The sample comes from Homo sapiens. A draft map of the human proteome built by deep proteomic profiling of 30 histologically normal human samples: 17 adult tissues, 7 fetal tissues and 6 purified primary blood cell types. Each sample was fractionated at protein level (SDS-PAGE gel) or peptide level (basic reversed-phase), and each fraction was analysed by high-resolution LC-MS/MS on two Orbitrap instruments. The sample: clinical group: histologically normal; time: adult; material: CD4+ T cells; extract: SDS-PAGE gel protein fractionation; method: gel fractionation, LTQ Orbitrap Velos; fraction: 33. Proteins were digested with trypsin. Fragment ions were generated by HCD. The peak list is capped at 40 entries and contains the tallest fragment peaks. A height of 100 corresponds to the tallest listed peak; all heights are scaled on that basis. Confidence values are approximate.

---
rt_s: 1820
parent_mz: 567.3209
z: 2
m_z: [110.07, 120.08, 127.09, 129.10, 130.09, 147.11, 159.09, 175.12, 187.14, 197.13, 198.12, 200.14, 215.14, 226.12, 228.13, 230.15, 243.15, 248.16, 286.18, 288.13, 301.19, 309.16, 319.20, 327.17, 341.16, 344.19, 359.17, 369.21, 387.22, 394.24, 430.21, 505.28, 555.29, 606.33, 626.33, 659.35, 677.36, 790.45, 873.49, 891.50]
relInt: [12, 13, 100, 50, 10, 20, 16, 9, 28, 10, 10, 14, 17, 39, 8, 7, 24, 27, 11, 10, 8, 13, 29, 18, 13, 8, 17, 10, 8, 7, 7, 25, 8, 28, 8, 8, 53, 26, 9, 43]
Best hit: [Carbamyl]-AKTLATWATK (confidence 99%)
Mods: carbamylation on the N-terminus; Precursor mass error: +2.8 ppm; Intensity explained: 73%; Bond coverage: 8 of 9; Organism: Homo sapiens; Neutral mass: 1132.627 Da; Order not fixed by the main ion series: A1-K2
Assigned peaks:
147.11	y1
248.16	y2
319.20	y3
505.28	y4
606.33	y5
677.36	y6
790.45	y7
891.50	y8
243.15	b2
344.19	b3
129.10	y1-18
130.09	y1-17
230.15	y2-18
301.19	y3-18
659.35	y6-18
873.49	y8-18
226.12	b2-17
327.17	b3-17
187.14	int TL-28
197.13	int TL-18
215.14	int TL
286.18	int TLA
288.13	int TW
341.16	int ATW-18
359.17	int ATW
387.22	int TLAT
430.21	int ATWA
159.09	Imm-W